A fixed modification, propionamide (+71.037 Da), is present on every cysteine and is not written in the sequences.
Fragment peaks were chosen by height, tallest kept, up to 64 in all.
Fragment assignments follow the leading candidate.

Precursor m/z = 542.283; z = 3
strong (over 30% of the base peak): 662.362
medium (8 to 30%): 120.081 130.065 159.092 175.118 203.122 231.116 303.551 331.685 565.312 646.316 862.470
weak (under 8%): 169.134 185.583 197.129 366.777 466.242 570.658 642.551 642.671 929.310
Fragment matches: {"662.362": "y5", "120.081": "imm F", "203.122": "a2", "331.685": "y5++", "565.312": "y4", "159.092": "imm W", "175.118": "y1", "862.470": "y7", "231.116": "b2", "197.129": "int PV", "169.134": "int PV-CO", "466.242": "y3"}
Matches: {"MVAFAGWSLPVQYR": "probable"}
Modifications: none; Bond coverage: 6 of 13; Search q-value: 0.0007; Source protein: Aminomethyltransferase, mitochondrial (AMT, P25285); Protein positions: 43-56; Protein's organism: Bos taurus; Stretches of unproven order: M1-V2, A3-W7, S8-L9, Q12-Y13

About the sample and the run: This sample is of Bos taurus origin. Sample conditions: strain: German Holstein; material: kidney cortex and medulla; medium: total mixed ration, 15% crude protein. Proteins were subjected to digestion with trypsin. Instrument | Q Exactive HF.